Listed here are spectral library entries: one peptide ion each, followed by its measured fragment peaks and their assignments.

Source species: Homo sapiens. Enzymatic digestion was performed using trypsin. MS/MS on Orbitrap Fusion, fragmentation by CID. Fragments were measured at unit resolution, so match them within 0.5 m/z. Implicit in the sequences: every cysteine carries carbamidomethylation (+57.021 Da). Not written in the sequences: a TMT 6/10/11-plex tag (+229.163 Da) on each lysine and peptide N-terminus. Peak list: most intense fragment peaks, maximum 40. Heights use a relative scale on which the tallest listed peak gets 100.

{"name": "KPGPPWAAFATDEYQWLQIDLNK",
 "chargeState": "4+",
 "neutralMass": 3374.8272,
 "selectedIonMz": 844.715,
 "mz": [294.2, 376.2, 473.1, 490.5, 586.5, 603.3, 632.6, 664.4, 700.3, 701.3, 706.1, 706.8, 718.5, 719.5, 741.5, 768.4, 769.1, 792.1, 806.8, 831.5, 832.5, 849.7, 887.3, 888.7, 914.5, 925.3, 959.4, 960.5, 963.3, 995.7, 996.9, 1060.1, 1152.6, 1153.4, 1209.5, 1210.4, 1273.2, 1274.0, 1330.5, 1387.8],
 "int": [11, 10, 9, 31, 6, 9, 11, 7, 9, 11, 13, 8, 41, 10, 15, 13, 96, 10, 58, 17, 7, 13, 100, 7, 16, 18, 16, 6, 9, 31, 6, 85, 23, 35, 41, 7, 11, 15, 6, 14],
 "assignment": ["b1 2+", "y1", "", "y2", "y3-NH3", "y3", "b8 2+", "", "y4-H2O", "y4-NH3", "b9 2+", "", "y4", "y4 isotope", "b3", "", "", "b11 2+", "", "y5", "y5 isotope", "b12 2+", "", "y12-H2O 2+", "", "", "y6", "y6 isotope", "", "b14 2+", "", "", "b16 2+", "", "b17 2+", "", "b18 2+", "", "", ""]}
Estimated confidence: 0.99